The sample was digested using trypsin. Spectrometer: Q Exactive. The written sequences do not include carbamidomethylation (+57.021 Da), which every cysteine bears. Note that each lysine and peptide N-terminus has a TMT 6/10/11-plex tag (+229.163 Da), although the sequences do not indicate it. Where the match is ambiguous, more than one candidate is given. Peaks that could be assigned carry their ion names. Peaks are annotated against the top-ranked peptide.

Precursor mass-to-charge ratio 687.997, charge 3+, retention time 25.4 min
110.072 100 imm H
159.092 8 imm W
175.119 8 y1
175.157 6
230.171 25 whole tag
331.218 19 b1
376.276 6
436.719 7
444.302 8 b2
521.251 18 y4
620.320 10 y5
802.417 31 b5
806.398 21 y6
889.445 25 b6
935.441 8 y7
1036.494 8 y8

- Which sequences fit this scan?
  TIQDDSHTEWVSCVR (0.99)